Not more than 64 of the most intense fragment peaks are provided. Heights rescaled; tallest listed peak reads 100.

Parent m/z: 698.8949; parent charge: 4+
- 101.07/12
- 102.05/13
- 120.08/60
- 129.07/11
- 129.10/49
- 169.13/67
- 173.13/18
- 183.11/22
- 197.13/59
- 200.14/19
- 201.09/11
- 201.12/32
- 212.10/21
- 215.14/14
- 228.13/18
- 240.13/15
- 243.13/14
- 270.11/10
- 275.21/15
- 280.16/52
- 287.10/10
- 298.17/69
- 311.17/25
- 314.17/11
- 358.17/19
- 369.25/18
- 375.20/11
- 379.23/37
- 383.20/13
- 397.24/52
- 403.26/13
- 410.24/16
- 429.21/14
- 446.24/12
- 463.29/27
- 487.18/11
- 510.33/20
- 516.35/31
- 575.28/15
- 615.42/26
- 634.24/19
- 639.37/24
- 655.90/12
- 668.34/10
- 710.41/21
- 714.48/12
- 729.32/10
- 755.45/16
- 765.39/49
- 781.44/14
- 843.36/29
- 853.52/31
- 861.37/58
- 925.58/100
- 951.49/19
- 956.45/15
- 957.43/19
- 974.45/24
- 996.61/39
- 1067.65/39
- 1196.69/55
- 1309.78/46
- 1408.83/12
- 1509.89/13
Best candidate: QVFAENGDLIPVTVIEAAPNVVLQKK
Confidence: almost certain
Not ruled out: n/a
Modifications: none | Calculated mass: 2791.5484 Da | Error: +0.8 ppm | Bond coverage: 19 of 25 | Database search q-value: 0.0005 | Organism: Bacillus subtilis | Neutral mass: 2791.550 Da | Order not fixed by the main ion series: Q1-V2, N6-D8, P11-V12, P19-N20
Ions assigned:
a1	101.07
imm(E)	102.05
imm(F)	120.08
y1-H2O	129.10
int(PV-CO)	169.13
int(VT-CO)	173.13
int(VT-H2O)	183.11
int(PV)	197.13
a2	200.14
int(AE)	201.09
int(VT)	201.12
int(PN)	212.10
int(IE-CO)	215.14
b2	228.13
int(AAP)	240.13
int(IE)	243.13
y2	275.21
int(PVT-H2O)	280.16
int(NGD)	287.10
int(PVT)	298.17
int(PNV)	311.17
int(IEA)	314.17
b3-NH3	358.17
b3	375.20
int(PVTV)	397.24
y3	403.26
int(PNVV)	410.24
b4-NH3	429.21
b4	446.24
y8^2	463.29
int(PVTVI)	510.33
y4	516.35
b5	575.28
y5	615.42
int(PVTVIE)	639.37
y6	714.48
b7-NH3	729.32
y14^2	755.45
b8-H2O	843.36
y16^2	853.52
b8	861.37
y8	925.58
b9-H2O	956.45
b9-NH3	957.43
b9	974.45
y9	996.61
y10	1067.65
y11	1196.69
y12	1309.78
y13	1408.83
y14	1509.89

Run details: Sample: Bacillus subtilis subsp. subtilis str. 168. Experimental condition: strain: 168 trp+; material: cells (intracellular proteins); extract: Lys-C digest; method: Q Exactive, HCD. Note that fragmentation was by HCD.